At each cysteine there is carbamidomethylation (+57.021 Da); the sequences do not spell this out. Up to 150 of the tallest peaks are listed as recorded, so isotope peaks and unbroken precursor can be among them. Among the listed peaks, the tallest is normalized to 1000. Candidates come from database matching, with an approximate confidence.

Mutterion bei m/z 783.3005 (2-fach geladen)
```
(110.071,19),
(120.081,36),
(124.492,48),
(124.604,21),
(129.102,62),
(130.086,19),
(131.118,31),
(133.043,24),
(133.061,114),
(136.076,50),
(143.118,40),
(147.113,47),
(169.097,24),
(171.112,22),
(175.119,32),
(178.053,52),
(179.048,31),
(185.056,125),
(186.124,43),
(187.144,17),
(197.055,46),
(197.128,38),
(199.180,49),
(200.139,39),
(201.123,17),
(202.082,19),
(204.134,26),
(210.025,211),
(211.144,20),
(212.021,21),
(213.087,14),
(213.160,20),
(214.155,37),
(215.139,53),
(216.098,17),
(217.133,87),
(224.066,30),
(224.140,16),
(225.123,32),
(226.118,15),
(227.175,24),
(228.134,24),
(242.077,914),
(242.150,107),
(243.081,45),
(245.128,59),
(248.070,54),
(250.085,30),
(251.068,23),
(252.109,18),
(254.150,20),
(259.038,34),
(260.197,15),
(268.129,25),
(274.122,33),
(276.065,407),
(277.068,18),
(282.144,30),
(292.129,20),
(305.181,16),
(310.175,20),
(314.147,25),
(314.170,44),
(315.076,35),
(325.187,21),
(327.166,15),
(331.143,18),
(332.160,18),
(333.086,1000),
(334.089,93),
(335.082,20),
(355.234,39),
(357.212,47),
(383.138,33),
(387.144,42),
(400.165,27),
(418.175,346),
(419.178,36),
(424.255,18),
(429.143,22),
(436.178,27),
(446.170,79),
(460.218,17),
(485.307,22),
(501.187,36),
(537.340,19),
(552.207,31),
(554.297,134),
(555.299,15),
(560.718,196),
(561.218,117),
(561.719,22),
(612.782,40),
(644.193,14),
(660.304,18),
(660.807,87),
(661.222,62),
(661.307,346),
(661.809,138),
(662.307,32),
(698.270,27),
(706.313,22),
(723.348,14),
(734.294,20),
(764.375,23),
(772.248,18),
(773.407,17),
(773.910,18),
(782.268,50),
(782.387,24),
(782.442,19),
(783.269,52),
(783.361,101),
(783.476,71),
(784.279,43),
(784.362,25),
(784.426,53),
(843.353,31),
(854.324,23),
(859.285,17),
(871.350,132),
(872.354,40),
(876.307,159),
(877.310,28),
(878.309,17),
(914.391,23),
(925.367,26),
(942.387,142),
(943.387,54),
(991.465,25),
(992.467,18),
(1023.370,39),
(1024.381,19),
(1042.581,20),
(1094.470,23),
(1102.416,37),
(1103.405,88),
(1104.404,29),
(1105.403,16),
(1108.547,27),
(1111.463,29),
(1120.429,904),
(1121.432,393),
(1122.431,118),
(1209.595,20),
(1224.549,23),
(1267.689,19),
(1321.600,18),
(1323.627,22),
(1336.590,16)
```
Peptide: DCGIPFSQCNHAC
Certainty: almost certain, 99%
Calculated mass: 1564.5857 Da
Precursor error: +0.5 ppm
Bonds covered: 10 of 12
Protein match: Uncharacterized protein (PLOB_00023468, A0ABN8NSU5)
Location: 70-82
Organism: Porites lobata
Neutral mass: 1564.586 Da
Residues whose order the peaks leave open: D1-C2, S7-Q8
Peak labels: b3 = 333.09, y9 = 1120.43, b2 = 276.07, y9 13C = 1121.43, a4 = 418.18, y9++ = 560.72, y7 = 876.31, y9 13C2 = 1122.43, y9++ 13C = 561.22, b3 13C = 334.09, y9-NH3 = 1103.41, int PF-CO = 217.13, b4 = 446.17, y5 = 661.22, int PF = 245.13, a2 = 248.07, y3 = 387.14, int GI-CO = 143.12, y8 = 1023.37, y9-H2O = 1102.42, y4 = 501.19, F immonium = 120.08, a4 13C = 419.18, b3-H2O = 315.08, y1 = 179.05, y9-NH3++ = 552.21, y2 = 250.09, y9-NH3 13C = 1104.40, y7 13C = 877.31, C(cam) immonium = 133.04, int GI = 171.11, y9++ 13C2 = 561.72, int IP = 211.14, int PFSQCN = 734.29, H immonium = 110.07, y8 13C = 1024.38, y6-NH3 = 772.25, b2 13C = 277.07, int CGI = 331.14, int NH = 252.11, int PFS = 332.16, y7-NH3 = 859.29, int SQ = 216.10, int PFSQ = 460.22, y7 13C2 = 878.31, y9-NH3 13C2 = 1105.40, y5-NH3 = 644.19

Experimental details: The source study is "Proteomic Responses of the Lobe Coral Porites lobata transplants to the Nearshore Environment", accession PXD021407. Taxonomy: Porites lobata. The sample: material: coral fragment; extract: host S9 post-mitochondrial protein fraction, tryptic digest. Digest: trypsin. The measurements used Q Exactive as the mass spectrometer and HCD for fragmentation.